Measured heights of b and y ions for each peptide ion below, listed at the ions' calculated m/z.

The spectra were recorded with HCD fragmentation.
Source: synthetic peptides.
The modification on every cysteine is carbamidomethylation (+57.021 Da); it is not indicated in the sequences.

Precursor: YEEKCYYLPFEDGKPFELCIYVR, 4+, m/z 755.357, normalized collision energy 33
175.1190 12 y1
274.1874 4 y2
293.1132 16 b2
355.6863 1 y5^2
412.2284 1 y6^2
422.1558 6 b3
437.1760 6 b6^2
437.2507 17 y3
518.7076 5 b7^2
550.2507 4 b4
550.3348 13 y4
575.2497 1 b8^2
598.8102 14 y9^2
623.9783 42 y15^3
661.6730 2 y16^3
662.8577 4 y10^2
691.3685 9 y11^2
710.3654 19 y5
748.8820 8 y12^2
813.4033 23 y13^2
823.4495 14 y6
873.3447 23 b6
886.9374 25 y14^2
935.4638 60 y15^2
952.4921 9 y7
992.0059 4 y16^2
1036.4081 28 b7
1099.5604 7 y8
1149.4921 15 b8
1196.6133 100 y9
1324.7083 3 y10
1381.7296 6 y11
1496.7566 3 y12
1625.7992 2 y13

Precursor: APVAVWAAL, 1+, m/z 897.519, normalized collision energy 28
169.0972 3 b2
203.1390 2 y2
268.1656 34 b3
274.1761 2 y3
339.2027 64 b4
438.2711 100 b5
460.2554 13 y4
559.3239 4 y5
624.3504 80 b6
630.3610 1 y6
695.3875 96 b7
766.4246 47 b8
826.4822 1 y8

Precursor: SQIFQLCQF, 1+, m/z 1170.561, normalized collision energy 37
166.0863 2 y1
216.0979 100 b2
294.1448 7 y2
329.1819 37 b3
454.1755 3 y3
476.2504 6 b4
604.3090 2 b5

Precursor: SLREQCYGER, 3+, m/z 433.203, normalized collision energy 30
175.1190 41 y1
201.1234 19 b2
304.1616 31 y2
307.6665 20 b5^2
361.1830 100 y3
387.6818 9 b6^2
524.2463 78 y4
549.2433 64 y8^2
605.7853 9 y9^2
614.3256 41 b5
684.2770 20 y5
774.3563 15 b6

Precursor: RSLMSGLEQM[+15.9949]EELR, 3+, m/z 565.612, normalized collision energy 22
175.1190 22 y1
244.1404 3 b2
288.2030 14 y2
316.6629 5 b6^2
347.1654 11 y5^2
357.2245 5 b3
373.2049 21 b7^2
411.1947 36 y6^2
417.2456 16 y3
437.7262 22 b8^2
475.7160 23 y7^2
488.2650 18 b4
501.7555 14 b9^2
532.2581 9 y8^2
546.2882 53 y4
560.7688 8 y9^2
575.2732 38 b10^2
604.2848 4 y10^2
632.3185 100 b6
639.7945 5 b11^2
669.8051 3 y11^2
693.3236 52 y5
704.3158 9 b12^2
726.3471 18 y12^2
745.4025 76 b7
760.8578 4 b13^2
821.3822 53 y6
874.4451 35 b8
950.4247 26 y7
1002.5037 8 b9

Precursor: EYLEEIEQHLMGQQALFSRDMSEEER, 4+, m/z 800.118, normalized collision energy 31
175.1190 54 y1
293.1132 69 b2
304.1616 32 y2
406.1973 15 b3
643.2775 17 y10^2
664.2825 10 b5
699.8195 19 y11^2
708.3292 12 b11^2
722.0018 53 y18^3
735.3381 39 y12^2
799.3674 30 y13^2
807.7023 24 y20^3
845.3969 67 y21^3
888.4111 71 y22^3
891.9074 78 y15^2
931.4254 83 y23^3
957.4277 100 y16^2
969.1200 48 y24^3
1013.9697 49 y17^2
1082.4991 42 y18^2
1211.0497 20 y20^2

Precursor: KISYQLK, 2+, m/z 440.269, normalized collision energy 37
147.1128 55 y1
242.1863 21 b2
260.1969 69 y2
329.2183 3 b3
388.2554 25 y3
551.3188 26 y4
620.3402 7 b5
638.3508 100 y5
733.4243 5 b6
751.4349 49 y6

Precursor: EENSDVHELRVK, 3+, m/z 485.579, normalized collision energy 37
147.1128 51 y1
391.2376 95 y6^2
402.2823 14 y3
440.7718 56 y7^2
498.2853 17 y8^2
515.3664 62 y4
541.8013 32 y9^2
598.8228 32 y10^2
644.4090 100 y5
781.4679 71 y6
880.5363 16 y7

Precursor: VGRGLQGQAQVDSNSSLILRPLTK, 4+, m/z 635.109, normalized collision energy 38
147.1128 28 y1
157.0972 6 b2
242.1555 6 b5^2
248.1605 33 y2
306.1848 13 b6^2
313.1983 18 b3
334.6956 29 b7^2
361.2445 3 y3
370.2197 10 b4
398.7249 25 b8^2
420.7869 5 y7^2
434.2434 37 b9^2
458.2973 62 y4
483.3038 41 b5
498.2727 11 b10^2
520.8450 10 y9^2
564.3610 13 y10^2
611.3624 92 b6
614.3984 65 y5
621.3824 11 y11^2
664.8984 22 y12^2
668.3839 70 b7
722.4119 35 y13^2
723.4059 14 y20^3
727.4825 97 y6
771.9461 20 y14^2
796.4424 73 b8
835.9754 4 y15^2
840.5665 100 y7
867.4796 47 b9
871.4940 9 y16^2
953.6506 51 y8
995.5381 23 b10
1040.6826 51 y9
1127.7147 39 y10
1241.7576 16 y11
1328.7897 19 y12
1443.8165 21 y13
1542.8850 5 y14